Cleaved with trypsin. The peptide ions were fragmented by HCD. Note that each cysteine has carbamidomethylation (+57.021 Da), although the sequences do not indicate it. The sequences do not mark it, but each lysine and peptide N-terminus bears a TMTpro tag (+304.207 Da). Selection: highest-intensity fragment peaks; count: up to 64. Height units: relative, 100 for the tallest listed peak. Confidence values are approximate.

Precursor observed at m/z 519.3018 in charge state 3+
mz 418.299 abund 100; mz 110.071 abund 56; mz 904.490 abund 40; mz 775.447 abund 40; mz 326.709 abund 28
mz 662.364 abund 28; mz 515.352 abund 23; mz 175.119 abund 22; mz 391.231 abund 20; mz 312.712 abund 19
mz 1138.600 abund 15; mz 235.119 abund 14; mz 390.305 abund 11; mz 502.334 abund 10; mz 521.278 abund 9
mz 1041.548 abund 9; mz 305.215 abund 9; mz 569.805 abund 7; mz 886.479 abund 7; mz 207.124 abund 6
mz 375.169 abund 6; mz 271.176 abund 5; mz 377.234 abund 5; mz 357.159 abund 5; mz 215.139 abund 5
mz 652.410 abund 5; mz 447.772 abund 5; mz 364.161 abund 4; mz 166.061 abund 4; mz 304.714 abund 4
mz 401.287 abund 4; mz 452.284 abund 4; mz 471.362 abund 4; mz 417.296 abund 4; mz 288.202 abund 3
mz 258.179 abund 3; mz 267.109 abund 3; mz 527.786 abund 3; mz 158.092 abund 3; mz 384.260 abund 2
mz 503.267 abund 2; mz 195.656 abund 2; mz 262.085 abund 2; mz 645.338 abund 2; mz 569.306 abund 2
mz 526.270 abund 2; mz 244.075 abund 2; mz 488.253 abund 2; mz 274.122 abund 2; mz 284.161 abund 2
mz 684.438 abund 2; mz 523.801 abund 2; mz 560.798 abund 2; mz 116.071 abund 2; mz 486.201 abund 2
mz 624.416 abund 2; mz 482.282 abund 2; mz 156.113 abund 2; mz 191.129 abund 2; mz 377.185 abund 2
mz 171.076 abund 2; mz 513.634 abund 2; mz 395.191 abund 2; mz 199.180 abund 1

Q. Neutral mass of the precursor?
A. 1554.884 Da, where the mass equals 3 times (m/z − 1.00728).

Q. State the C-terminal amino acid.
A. R, that is, arginine.

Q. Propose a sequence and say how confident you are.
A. {"LPHELCTLIR": "almost certain"}

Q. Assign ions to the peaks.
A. 175.12 y1, 288.20 y2, 401.29 y3, 502.33 y4, 662.36 y5, 775.45 y6, 904.49 y7, 1041.55 y8, 521.28 y8++, 1138.60 y9, 569.81 y9++, 418.30 b1, 515.35 b2, 652.41 b3, 326.71 b3++, 391.23 b4++, 447.77 b5++, 527.79 b6++, 158.09 y1-NH3, 271.18 y2-NH3, 384.26 y3-NH3, 645.34 y5-NH3, 886.48 y7-H2O, 560.80 y9-H2O++, 569.31 b7-H2O++, 390.31 a1, 624.42 a3, 207.12 int PH-CO, 215.14 int TL, 235.12 int PH, 244.08 int CT-H2O, 262.09 int CT, 267.11 int HE, 274.12 int LC, 357.16 int LCT-H2O, 364.16 int PHE, 375.17 int LCT, 488.25 int LCTL, 110.07 immonium H, 305.22 intact tag

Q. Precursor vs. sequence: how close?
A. The calculated m/z is 519.3032, so the error is -2.6 ppm.

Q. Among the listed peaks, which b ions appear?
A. b1, b2, b3, b4, b5 and b6.

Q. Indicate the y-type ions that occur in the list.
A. y1, y2, y3, y4, y5, y6, y7, y8 and y9.

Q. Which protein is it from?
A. Mitochondrial-processing peptidase subunit alpha (PMPCA, Q10713), residues 461 to 470.